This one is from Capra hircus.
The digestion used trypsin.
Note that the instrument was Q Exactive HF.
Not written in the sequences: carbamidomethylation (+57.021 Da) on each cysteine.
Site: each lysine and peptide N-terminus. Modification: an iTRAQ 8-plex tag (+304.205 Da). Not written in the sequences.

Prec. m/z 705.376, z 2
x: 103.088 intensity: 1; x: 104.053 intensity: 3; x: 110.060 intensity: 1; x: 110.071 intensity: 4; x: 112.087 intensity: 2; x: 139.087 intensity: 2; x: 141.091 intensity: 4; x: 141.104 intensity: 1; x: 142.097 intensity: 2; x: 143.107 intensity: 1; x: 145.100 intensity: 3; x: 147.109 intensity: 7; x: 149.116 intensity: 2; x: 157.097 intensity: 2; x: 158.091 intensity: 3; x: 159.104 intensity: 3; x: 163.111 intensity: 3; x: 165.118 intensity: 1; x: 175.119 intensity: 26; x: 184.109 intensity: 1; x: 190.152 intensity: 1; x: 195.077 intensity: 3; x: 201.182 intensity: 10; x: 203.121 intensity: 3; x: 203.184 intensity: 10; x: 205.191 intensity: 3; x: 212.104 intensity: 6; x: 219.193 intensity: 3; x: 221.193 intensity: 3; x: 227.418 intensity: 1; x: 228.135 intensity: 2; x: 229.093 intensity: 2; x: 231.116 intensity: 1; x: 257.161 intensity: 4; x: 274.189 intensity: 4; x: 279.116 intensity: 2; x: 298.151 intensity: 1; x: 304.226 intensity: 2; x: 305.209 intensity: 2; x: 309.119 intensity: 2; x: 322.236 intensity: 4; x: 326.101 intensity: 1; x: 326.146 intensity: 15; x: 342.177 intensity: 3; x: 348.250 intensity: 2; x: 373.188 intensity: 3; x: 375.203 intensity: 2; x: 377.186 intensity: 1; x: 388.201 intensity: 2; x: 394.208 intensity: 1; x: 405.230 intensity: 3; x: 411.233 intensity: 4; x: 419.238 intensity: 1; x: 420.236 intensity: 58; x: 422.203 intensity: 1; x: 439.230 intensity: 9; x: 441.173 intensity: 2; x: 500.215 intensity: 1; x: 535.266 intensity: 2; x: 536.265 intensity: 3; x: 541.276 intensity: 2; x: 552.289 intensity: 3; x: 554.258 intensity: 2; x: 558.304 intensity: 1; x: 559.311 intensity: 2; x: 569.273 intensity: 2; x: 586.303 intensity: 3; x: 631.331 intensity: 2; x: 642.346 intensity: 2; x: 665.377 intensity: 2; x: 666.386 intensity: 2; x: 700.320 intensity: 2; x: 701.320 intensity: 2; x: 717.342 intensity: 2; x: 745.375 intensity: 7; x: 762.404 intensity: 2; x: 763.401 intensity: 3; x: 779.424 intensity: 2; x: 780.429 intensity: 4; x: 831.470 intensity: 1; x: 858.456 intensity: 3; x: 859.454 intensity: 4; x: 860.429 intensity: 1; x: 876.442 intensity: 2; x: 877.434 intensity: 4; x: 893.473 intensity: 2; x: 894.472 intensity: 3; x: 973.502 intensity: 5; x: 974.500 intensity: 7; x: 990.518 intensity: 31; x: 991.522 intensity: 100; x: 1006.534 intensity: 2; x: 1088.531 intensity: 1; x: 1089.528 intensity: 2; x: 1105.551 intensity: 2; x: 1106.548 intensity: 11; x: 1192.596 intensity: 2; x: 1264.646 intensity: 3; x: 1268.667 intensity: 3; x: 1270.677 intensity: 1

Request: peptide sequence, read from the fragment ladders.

A precursor at m/z 705.376 with charge 2+ means a neutral mass of 1408.737 Da.

y ions: C-terminus first, starting mass water plus a proton (19.018):
y1 175.119: +156.101 = R
y2 274.189: +99.070 = V
y3 405.230: +131.041 = M
y4 552.289: +147.059 = F
y5 665.377: +113.088 = L/I
y6 779.424: +114.047 = N
y7 893.473: +114.049 = N
y8 990.518: +97.045 = P
Whole peptide (MH+) minus the last y ion: 419.23 = D with the terminal +304.21

In the b series, reading runs from the N-terminus and begins at a proton (1.007):
b1 420.236: +419.229 = D with the terminal +304.21
b3 631.331: +211.095 = a mass that would fit N + P
b4 745.375: +114.044 = N
b5 858.456: +113.081 = L/I

Matched to DPNNLFMVR, 1408.744 Da calc. The masses do not tell L from I, so that choice is not read from the ladders.

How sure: 0.99
Identified fragments:
- 104.053: Imm-M
- 112.087: Imm-R-NH3
- 158.091: y1-NH3
- 175.119: y1
- 257.161: y2-NH3
- 274.189: y2
- 305.209: intact tag
- 326.146: PNN internal
- 342.177: NNL internal
- 375.203: NLF internal
- 388.201: y3-NH3
- 405.230: y3
- 420.236: b1
- 439.230: PNNL internal
- 535.266: y4-NH3
- 552.289: y4
- 631.331: b3
- 665.377: y5
- 717.342: PNNLFM internal
- 745.375: b4
- 762.404: y6-NH3
- 779.424: y6
- 858.456: b5
- 876.442: y7-NH3
- 893.473: y7
- 973.502: y8-NH3
- 990.518: y8